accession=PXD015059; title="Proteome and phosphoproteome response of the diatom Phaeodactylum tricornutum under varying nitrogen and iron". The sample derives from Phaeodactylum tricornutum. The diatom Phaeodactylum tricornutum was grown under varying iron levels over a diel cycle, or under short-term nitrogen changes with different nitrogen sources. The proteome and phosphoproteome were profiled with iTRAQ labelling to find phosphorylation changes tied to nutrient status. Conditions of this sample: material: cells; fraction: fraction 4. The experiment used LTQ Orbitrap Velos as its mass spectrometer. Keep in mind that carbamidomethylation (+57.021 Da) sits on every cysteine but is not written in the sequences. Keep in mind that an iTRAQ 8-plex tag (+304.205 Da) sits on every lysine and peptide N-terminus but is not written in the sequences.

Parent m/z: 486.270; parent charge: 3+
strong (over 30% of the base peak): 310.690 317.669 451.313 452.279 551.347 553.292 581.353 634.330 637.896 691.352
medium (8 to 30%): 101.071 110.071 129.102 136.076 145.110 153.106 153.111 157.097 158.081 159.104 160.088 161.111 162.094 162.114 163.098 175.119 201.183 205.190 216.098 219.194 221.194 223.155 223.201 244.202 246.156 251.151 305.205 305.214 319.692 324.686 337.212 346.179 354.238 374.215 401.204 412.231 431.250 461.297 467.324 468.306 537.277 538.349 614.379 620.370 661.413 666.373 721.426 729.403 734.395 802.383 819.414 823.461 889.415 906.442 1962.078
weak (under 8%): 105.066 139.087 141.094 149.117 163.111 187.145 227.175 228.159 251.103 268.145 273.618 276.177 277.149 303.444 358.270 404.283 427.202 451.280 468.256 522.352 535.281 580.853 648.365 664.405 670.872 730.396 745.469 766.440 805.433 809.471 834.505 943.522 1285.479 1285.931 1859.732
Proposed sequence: FVSQGPYQAR (prob. 90%)
Order not shown by the fragments: none
Marked peaks:
- imm Q, 101.07
- imm Y, 136.08
- y1, 175.12
- y2, 246.16
- cleaved tag, 305.21
- y5^2, 317.67
- y6^2, 346.18
- y3, 374.22
- b1, 452.28
- y4, 537.28
- b2, 551.35
- b3-H2O, 620.37
- y5, 634.33
- y6, 691.35
- b4, 766.44
- y7-NH3, 802.38
- y7, 819.41
- b5, 823.46
- y8-NH3, 889.42
- y8, 906.44